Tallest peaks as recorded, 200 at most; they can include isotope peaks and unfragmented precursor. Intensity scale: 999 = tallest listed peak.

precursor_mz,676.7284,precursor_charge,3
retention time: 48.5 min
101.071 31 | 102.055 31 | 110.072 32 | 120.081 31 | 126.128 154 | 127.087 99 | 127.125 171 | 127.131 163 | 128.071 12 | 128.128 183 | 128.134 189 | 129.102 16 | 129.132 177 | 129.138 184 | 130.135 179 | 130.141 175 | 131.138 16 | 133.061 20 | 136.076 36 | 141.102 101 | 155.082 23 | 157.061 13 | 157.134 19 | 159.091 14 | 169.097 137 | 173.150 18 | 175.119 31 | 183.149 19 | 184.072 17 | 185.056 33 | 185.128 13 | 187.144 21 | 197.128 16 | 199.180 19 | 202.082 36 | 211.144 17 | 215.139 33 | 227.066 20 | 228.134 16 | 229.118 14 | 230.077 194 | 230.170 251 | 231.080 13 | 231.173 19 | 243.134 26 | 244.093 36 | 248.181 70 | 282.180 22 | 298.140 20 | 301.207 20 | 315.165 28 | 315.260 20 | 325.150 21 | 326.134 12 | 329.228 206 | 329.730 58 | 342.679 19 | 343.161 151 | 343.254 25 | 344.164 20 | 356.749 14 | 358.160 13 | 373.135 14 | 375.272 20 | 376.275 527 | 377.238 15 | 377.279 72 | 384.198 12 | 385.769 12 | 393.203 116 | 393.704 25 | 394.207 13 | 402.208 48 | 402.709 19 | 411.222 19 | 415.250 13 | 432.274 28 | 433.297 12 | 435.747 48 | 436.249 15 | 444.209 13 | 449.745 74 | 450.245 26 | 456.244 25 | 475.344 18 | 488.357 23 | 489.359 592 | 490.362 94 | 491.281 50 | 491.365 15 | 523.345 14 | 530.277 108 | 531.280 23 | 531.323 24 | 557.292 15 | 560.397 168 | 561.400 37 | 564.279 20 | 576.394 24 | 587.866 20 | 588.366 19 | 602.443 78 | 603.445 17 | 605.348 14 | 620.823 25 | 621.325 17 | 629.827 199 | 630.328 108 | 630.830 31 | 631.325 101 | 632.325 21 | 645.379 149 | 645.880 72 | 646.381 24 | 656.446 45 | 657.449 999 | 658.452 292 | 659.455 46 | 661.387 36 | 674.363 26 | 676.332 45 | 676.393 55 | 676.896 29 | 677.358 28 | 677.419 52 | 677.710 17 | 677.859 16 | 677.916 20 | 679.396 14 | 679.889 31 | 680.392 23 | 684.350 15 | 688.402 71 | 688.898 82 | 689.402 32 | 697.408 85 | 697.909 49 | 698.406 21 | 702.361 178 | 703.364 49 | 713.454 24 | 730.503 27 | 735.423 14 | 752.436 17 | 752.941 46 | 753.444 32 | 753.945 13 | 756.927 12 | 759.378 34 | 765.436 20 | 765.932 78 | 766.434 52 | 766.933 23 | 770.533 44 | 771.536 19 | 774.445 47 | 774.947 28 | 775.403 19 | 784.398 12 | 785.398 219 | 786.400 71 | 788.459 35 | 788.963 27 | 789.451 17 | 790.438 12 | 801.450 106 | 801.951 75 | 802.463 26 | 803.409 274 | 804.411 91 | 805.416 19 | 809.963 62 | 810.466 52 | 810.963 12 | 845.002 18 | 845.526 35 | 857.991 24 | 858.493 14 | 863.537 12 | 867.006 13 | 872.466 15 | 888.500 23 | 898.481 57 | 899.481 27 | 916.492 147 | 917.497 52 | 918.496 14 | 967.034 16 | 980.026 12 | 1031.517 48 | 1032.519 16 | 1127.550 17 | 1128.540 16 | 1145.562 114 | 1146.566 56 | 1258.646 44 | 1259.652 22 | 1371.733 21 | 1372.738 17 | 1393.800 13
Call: [TMT6plex]-ANDTATIN[Deamidated]NLLPAIK[TMT6plex] (highly likely) or [TMT6plex]-ANDTATINN[Deamidated]LLPAIK[TMT6plex] (less likely)
The fragments leave the site open.
Precursor mass error: -1.7 ppm
Cleavages seen: 13 of 14
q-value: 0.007
From protein: superoxide dismutase (MnSOD, I6LKW8)
Location: 135-149
Residues the ladder does not order: T4-A5
Peak annotations (best match): 657.449 [y4] | 489.359 [y2] | 376.275 [y1] | 658.452 [y4+i] | 803.409 [b6] | 230.170 [whole tag] | 785.398 [b6-H2O] | 329.228 [y4²⁺] | 230.077 [internal ND] | 128.134 [tag reporter] | 129.138 [tag reporter] | 128.128 [tag reporter] | 130.135 [tag reporter] | 702.361 [b5] | 129.132 [tag reporter] | 130.141 [tag reporter] | 127.125 [tag reporter] | 560.397 [y3] | 127.131 [tag reporter] | 126.128 [tag reporter] | 343.161 [internal IN[Deamidated]N] | 916.492 [b7] | 169.097 [internal PA] | 1145.562 [b9] | 530.277 [b3] | 141.102 [internal PA-CO] | 490.362 [y2+i] | 804.411 [b6+i] | 377.279 [y1+i] | 786.400 [b6-H2O+i] | 329.730 [y4²⁺+i] | 898.481 [b7-H2O] | 1146.566 [b9+i] | 917.497 [b7+i] | 703.364 [b5+i] | 1031.517 [b8] | 659.455 [y4+2i] | 1258.646 [b10] | 770.533 [y5] | 561.400 [y3+i] | 202.082 [internal ND-CO] | 215.139 [internal TI] | 899.481 [b7-H2O+i] | 674.363 [a5] | 456.244 [internal IN[Deamidated]NL] | 888.500 [a7] | 531.280 [b3+i] | 282.180 [internal LPA] | 1259.652 [b10+i] | 187.144 [internal TI-CO] | 1371.733 [b11] | 301.207 [b1] | 344.164 [internal IN[Deamidated]N+i] | 183.149 [internal LP-CO] | 231.173 [whole tag+i] | 157.134 [internal AI-CO] | 805.416 [b6+2i] | 771.536 [y5+i] | 1372.738 [b11+i] | 211.144 [internal LP] | 1127.550 [b9-H2O] | 1032.519 [b8+i] | 197.128 [internal TI-H2O] | 1128.540 [b9-NH3] | 131.138 [tag reporter] | 228.134 [internal NL] | 491.365 [y2+2i] | 684.350 [b5-H2O] | 918.496 [b7+2i] | 229.118 [internal IN[Deamidated]] | 185.128 [internal AI] | 231.080 [internal ND+i] | 415.250 [b2] | 444.209 [internal TIN[Deamidated]N] | 385.769 [y5²⁺]

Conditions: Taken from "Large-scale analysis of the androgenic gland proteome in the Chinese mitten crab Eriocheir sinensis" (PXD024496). The material is from Eriocheir sinensis. Sample conditions: material: androgenic gland. The enzyme used for digestion was trypsin. Instrument: Q Exactive HF (fragmentation by HCD).